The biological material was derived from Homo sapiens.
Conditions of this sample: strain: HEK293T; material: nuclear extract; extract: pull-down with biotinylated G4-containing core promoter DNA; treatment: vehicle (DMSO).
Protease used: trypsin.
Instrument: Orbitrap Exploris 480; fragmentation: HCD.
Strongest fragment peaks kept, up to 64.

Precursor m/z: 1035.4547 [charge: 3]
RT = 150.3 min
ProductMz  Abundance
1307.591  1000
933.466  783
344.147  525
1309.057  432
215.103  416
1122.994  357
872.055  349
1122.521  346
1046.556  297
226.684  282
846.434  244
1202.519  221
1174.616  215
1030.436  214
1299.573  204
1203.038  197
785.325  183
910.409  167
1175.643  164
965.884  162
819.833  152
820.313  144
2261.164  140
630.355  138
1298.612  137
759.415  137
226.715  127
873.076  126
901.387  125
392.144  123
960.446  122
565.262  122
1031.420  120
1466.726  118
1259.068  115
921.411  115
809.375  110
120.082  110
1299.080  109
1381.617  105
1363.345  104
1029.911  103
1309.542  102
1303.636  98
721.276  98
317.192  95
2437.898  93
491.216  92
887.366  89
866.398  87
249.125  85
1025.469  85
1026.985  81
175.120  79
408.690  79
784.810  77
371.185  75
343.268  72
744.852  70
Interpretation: VDEFPLC[+57.0215]GHMVSDEYEQLSSEALEAAR plus a sodium ion in place of a proton (+21.982 Da), site not determined 90%
Protein match: Large ribosomal subunit protein uL16 (RPL10, P27635)
Interpreted peaks: 175.120 -> y1 +R, 317.192 -> y3 +AA, 630.355 -> y6 +ALE, 846.434 -> y8 +SE, 933.466 -> y9 +S, 1046.556 -> y10 +L, 1174.616 -> y11 +Q, 1303.636 -> y12 +E, 1466.726 -> y13 +Y, 809.375 -> y14^2 +E[+21.9819], 910.409 -> y16^2 +SD, 1025.469 -> y18^2 +MV, 1202.519 -> y21^2 +C[+57.0215]GH, 1259.068 -> y22^2 +L, 1307.591 -> y23^2 +P, 215.103 -> b2 +VD, 344.147 -> b3 +E, 491.216 -> b4 +F, 819.833 -> b14^2, 965.884 -> b16^2 +YE, 1029.911 -> b17^2 +Q, 901.387 -> y16-H2O^2, 1299.080 -> y23-NH3^2, 392.144 -> internal DEF, 565.262 -> internal PLC[+57.0215]GH, 120.082 -> immonium F, 1299.573 -> y23-NH3^2+i